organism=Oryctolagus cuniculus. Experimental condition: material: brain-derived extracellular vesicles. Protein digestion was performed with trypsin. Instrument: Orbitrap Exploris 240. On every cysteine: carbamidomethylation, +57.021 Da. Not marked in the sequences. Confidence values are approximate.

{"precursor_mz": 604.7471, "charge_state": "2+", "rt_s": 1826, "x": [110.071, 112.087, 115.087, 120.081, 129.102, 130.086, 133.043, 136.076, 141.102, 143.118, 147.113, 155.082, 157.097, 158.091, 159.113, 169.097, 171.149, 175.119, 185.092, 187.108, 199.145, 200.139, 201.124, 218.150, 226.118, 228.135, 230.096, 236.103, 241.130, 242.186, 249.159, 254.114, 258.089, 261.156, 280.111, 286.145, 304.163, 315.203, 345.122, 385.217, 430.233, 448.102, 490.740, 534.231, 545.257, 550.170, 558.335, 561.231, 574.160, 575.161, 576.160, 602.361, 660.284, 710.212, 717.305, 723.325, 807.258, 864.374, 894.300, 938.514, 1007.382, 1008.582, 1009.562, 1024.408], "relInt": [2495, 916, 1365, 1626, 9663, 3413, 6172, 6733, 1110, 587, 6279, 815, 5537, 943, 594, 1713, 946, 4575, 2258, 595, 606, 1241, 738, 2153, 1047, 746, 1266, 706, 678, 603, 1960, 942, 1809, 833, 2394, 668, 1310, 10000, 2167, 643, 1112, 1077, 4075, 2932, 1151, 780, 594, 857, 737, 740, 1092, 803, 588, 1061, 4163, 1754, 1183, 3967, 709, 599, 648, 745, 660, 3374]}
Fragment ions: 120.081 is immonium F, 129.102 is y1-H2O, 130.086 is y1-NH3, 133.043 is immonium C(cam), 141.102 is internal PA-CO, 147.113 is y1, 157.097 is a2, 169.097 is internal PA, 185.092 is b2, 200.139 is y2-H2O, 201.124 is y2-NH3, 218.150 is y2, 230.096 is internal PC-CO, 258.089 is internal PC, 315.203 is y3, 345.122 is b3, 430.233 is y4, 545.257 is y5, 561.231 is y10^2+, 660.284 is y6, 717.305 is y7, 864.374 is y8, 894.300 is b8, 1007.382 is y9-NH3, 1024.408 is y9
Proposed peptides: {"SPCFGDDDPAK": "very high, 99%"}
Formula: C50H73N13O20S
Explained intensity: 58%
Backbone bonds with an ion: 10 of 10
Protein's organism: Oryctolagus cuniculus